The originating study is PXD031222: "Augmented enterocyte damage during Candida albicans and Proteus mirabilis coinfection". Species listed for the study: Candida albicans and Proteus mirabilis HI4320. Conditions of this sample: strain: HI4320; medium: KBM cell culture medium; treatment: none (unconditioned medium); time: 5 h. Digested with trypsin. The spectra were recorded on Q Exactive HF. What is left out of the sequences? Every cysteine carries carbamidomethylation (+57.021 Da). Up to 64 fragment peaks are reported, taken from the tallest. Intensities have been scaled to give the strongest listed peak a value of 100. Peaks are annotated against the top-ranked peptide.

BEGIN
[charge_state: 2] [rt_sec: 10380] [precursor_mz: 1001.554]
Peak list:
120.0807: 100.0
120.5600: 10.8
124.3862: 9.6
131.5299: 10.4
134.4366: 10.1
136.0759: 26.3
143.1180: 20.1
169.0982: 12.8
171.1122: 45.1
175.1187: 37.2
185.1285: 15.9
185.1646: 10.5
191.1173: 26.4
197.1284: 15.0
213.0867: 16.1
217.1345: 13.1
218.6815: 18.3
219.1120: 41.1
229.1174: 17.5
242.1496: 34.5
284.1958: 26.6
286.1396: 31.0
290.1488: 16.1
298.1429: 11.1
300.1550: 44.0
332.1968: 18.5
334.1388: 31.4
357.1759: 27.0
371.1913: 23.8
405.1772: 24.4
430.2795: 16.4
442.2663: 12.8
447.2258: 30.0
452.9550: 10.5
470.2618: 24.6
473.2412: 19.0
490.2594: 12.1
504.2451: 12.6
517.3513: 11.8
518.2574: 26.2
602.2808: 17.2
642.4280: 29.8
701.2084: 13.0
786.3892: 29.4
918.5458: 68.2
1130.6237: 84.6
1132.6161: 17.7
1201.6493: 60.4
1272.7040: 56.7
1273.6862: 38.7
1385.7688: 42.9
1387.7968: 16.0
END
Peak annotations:
175.12	y1 +R
430.28	y4 +GVV
642.43	y6 +LV
918.55	y8 +FE
1130.62	y10 +PD
1201.65	y11 +A
1272.70	y12 +A
1385.77	y13 +L
219.11	b2 +FA
332.20	b3 +L
447.23	b4 +D
518.26	b5 +A
191.12	a2
143.12	int(AV-CO)
169.10	int(AP)
171.11	int(AV)
185.13	int(AL)
213.09	int(PD)
229.12	int(LD)
284.20	int(AVL)
286.14	int(DAV)
300.16	int(ALD)
371.19	int(ALDA)
602.28	int(PDFEL)
120.08	imm. F
Sequences that fit:
- FALDAVLAAPDFELVGVVR - high
PTMs: none | Chemical formula: C94H148N22O26 | Theoretical neutral mass: 2001.0935 Da | Backbone bonds with an ion: 12 of 18 | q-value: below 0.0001 | Species: Proteus mirabilis | Neutral mass: 2001.093 Da | Order taken from the database: F1-A2, P10-D11, F12-E13, L14-V15, G16-V18